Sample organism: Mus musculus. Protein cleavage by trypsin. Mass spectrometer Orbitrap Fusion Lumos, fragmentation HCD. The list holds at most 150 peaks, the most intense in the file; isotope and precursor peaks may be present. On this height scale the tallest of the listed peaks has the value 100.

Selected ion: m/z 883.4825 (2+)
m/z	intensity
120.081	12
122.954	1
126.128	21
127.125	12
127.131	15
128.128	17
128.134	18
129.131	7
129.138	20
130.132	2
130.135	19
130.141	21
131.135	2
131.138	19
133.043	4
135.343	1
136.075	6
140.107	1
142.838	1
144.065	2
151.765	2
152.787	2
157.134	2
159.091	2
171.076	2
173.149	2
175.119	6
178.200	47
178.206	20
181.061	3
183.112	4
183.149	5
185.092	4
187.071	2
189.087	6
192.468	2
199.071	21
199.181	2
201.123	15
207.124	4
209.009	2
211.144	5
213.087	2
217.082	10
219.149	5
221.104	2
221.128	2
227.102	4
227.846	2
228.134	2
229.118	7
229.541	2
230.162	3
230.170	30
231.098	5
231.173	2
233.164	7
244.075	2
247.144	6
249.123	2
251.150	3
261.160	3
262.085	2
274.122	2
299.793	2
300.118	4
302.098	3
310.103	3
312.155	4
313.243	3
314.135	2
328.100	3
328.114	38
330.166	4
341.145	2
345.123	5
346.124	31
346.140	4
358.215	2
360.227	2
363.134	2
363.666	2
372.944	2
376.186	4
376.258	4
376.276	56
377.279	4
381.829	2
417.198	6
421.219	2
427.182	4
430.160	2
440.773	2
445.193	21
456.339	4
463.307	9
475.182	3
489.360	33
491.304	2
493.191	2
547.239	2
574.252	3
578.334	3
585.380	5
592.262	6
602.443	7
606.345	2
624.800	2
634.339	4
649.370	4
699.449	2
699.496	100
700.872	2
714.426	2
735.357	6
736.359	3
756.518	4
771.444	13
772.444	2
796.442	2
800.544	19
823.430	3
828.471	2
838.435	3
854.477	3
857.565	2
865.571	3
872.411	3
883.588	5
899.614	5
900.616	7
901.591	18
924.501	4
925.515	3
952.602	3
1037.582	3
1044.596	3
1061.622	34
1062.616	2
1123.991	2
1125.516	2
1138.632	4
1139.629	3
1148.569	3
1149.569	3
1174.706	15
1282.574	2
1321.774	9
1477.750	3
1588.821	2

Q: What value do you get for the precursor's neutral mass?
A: 1764.950 Da, from (m/z − 1.00728) × 2.

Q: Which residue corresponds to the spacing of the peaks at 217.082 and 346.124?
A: Here the gap is 129.042, a match for glutamate (E) with its residue mass of 129.043.

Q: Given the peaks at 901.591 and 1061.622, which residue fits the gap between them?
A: The residue mass of cysteine (C) with carbamidomethylation is 160.031, which matches the gap of 160.031.

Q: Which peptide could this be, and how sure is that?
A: DTEVFIC[Carbamidomethyl]TTPLLK[TMT6plex], 99%

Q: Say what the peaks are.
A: 376.276 [y1] | 489.360 [y2] | 602.443 [y3] | 699.496 [y4] | 800.544 [y5] | 901.591 [y6] | 1061.622 [y7] | 1174.706 [y8] | 1321.774 [y9] | 217.082 [b2] | 346.124 [b3] | 445.193 [b4] | 592.262 [b5] | 1044.596 [y7-NH3] | 199.071 [b2-H2O] | 328.114 [b3-H2O] | 427.182 [b4-H2O] | 574.252 [b5-H2O] | 189.087 [a2] | 417.198 [a4] | 183.149 [PL-CO internal] | 201.123 [EV-CO internal] | 211.144 [PL internal] | 213.087 [TE-H2O internal] | 219.149 [VF-CO internal] | 229.118 [EV internal] | 231.098 [TE internal] | 233.164 [FI-CO internal] | 244.075 [C[Carbamidomethyl]T-H2O internal] | 247.144 [VF internal] | 261.160 [FI internal] | 262.085 [C[Carbamidomethyl]T internal] | 274.122 [IC[Carbamidomethyl] internal] | 312.155 [TEV-H2O internal] | 330.166 [TEV internal] | 345.123 [C[Carbamidomethyl]TT-H2O internal] | 360.227 [VFI internal] | 363.134 [C[Carbamidomethyl]TT internal] | 376.186 [EVF internal] | 120.081 [imm F] | 133.043 [imm C(cam)] | 230.170 [whole tag] | 126.128 [reporter ion] | 127.125 [reporter ion] | 127.131 [reporter ion] | 128.128 [reporter ion] | 128.134 [reporter ion] | 129.131 [reporter ion] | 129.138 [reporter ion] | 130.132 [reporter ion] | 130.135 [reporter ion] | 130.141 [reporter ion] | 131.135 [reporter ion] | 131.138 [reporter ion] | 231.173 [whole tag M+1] | 377.279 [y1 M+1] | 1062.616 [y7 M+1]

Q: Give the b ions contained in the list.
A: b2, b3, b4 and b5.

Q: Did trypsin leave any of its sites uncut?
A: It has none.

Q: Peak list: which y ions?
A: y1, y2, y3, y4, y5, y6, y7, y8 and y9.